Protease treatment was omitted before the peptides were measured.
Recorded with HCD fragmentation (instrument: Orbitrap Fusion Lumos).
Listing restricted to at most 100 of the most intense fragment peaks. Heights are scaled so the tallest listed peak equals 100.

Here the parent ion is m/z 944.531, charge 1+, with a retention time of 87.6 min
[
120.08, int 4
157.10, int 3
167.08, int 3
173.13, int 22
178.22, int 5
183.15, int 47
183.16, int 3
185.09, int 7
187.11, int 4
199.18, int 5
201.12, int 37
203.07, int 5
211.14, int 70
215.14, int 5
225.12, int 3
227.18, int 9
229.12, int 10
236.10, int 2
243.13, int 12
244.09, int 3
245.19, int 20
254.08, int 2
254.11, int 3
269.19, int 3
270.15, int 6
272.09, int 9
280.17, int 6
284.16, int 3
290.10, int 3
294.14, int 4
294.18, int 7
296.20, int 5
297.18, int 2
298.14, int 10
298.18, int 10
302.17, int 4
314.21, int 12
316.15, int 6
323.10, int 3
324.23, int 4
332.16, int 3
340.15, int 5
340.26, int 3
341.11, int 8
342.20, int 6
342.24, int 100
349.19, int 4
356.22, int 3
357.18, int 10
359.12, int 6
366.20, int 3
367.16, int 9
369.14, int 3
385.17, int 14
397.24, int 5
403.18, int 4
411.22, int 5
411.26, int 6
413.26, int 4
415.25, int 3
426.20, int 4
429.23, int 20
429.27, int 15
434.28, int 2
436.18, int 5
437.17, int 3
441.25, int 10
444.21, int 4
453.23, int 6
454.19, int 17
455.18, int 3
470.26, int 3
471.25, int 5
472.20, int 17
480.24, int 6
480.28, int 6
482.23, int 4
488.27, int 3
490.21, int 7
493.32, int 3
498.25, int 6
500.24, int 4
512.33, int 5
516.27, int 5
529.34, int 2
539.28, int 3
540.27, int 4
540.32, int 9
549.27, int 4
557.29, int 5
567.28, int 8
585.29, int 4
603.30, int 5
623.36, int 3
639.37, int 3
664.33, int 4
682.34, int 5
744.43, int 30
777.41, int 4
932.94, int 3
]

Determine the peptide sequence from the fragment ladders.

Precursor m/z 944.531, charge 1+, neutral mass 943.524 Da.

From a start of water plus a proton (19.018), the y ions read from the C-terminal end:
y2 245.19: +226.17 = possibly L/I + L/I
y3 342.24: +97.05 = P
y4 429.27: +87.03 = S
The last y ion falls 515.26 short of MH+, which corresponds to unidentified residues

Take a proton (1.007) as the start and read the b series from the N-terminus:
b2 201.12: +200.11 = a gap, perhaps L/I + S, or T + V
b3 314.21: +113.09 = L/I
b4 429.23: +115.02 = D
b5 516.27: +87.04 = S
b6 603.30: +87.03 = S
(MH+ - H2O) less the final b ion: 323.22 = unidentified residues

What the steps support is [gap 200.11]LDSSP[gap 226.17]; they leave the rest open. Each L may be isoleucine.

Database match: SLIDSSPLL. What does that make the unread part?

SL accounts for the 200.11 gap (calc. 200.116).
LL accounts for the 226.17 gap (calc. 226.168).
Calculated mass 943.523 Da; observed 943.524 Da.

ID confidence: 0.99
Ions assigned: 173.13 -> a2 | 201.12 -> b2 | 227.18 -> y2-H2O | 245.19 -> y2 | 272.09 -> internal-DSS-H2O | 280.17 -> internal-SPL-H2O | 290.10 -> internal-DSS | 298.14 -> internal-IDS-H2O | 298.18 -> internal-SPL | 314.21 -> b3 | 316.15 -> internal-IDS | 324.23 -> y3-H2O | 342.20 -> internal-LID | 342.24 -> y3 | 403.18 -> internal-IDSS | 411.22 -> b4-H2O | 411.26 -> y4-H2O | 429.23 -> b4 | 429.27 -> y4 | 488.27 -> a5 | 498.25 -> b5-H2O | 516.27 -> b5 | 585.29 -> b6-H2O | 603.30 -> b6 | 682.34 -> b7-H2O